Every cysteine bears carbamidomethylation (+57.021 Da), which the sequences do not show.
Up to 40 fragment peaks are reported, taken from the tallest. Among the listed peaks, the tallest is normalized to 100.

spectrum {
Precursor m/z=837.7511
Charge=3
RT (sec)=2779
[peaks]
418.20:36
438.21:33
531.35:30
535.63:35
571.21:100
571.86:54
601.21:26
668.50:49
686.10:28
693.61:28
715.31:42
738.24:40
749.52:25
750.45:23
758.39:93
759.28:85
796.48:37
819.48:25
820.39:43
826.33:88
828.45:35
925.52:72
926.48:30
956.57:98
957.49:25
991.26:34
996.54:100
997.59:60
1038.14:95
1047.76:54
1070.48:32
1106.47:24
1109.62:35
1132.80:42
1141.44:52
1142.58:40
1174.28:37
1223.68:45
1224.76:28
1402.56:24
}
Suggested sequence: (fo)-SNAHYNLQNAFNLAEQHLGLTK
Estimated confidence: strong, 85%
Not ruled out: none
Modified residues: formylation on the N-terminus
Calculated monoisotopic mass: 2510.2302 Da
Precursor mass error: +0.5 ppm
Cleavages seen: 16 of 21
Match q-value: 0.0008
Source protein: Spectrin beta chain, non-erythrocytic 1 (SPTBN1, Q01082)
Protein positions: 228-249
Observed mass: 2510.231 Da
Assigned peaks: 418.20 is y4; 438.21 is b4; 531.35 is y5; 571.21 is b10(2+); 601.21 is b5; 668.50 is y6; 686.10 is y12(2+); 715.31 is b6; 749.52 is b13-H2O(2+); 758.39 is b13(2+); 796.48 is y7; 828.45 is b7; 925.52 is y8; 926.48 is y8 iso1; 991.26 is b17(2+); 996.54 is y9; 997.59 is y9 iso1; 1047.76 is b18(2+); 1070.48 is b9; 1106.47 is y19(2+); 1109.62 is y10; 1132.80 is b20(2+); 1141.44 is b10 or y20(2+); 1223.68 is y11; 1224.76 is y11 iso1; 1402.56 is b12

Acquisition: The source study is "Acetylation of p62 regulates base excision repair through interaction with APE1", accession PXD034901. Organism of origin: Homo sapiens. Conditions of this sample: material: cells; genotype: Flag-p62 K264Q (acetylation-mimic) expression; treatment: pull-down bait Flag-p62-K264Q; extract: Flag-M2 affinity purification. Enzymatic digestion was performed using trypsin. Data were collected with CID fragmentation on LTQ Orbitrap Elite. Expect fragment mass errors of up to 0.5 m/z.